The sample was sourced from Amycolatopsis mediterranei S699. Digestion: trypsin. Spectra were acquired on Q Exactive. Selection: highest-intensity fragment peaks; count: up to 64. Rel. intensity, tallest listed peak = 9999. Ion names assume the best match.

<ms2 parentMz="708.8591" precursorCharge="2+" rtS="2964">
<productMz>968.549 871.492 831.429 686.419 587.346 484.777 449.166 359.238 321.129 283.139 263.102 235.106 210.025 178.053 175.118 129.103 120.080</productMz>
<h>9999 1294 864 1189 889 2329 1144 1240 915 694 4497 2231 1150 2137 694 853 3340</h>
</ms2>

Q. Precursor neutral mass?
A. 1415.704 Da; that is (m/z − 1.00728) times 2.

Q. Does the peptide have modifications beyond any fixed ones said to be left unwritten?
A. No.

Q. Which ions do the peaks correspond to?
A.
* 175.118 = y1 +R
* 359.238 = y3 +AL
* 587.346 = y5 +ID
* 686.419 = y6 +V
* 871.492 = y8 +GQ
* 968.549 = y9 +P
* 484.777 = y9(2+)
* 263.102 = b2 +FD
* 449.166 = b4 +AD
* 235.106 = a2
* 283.139 = internal PGQ
* 120.080 = imm(F)

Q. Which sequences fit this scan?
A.
1) FDADPGQVIDALR - secure

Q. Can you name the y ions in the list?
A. y1, y3, y5, y6, y8 and y9.

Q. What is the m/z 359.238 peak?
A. At m/z 359.238 the ion is y3, which denotes the last 3 residues (ALR), charge 1+.

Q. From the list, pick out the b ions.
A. b2 and b4.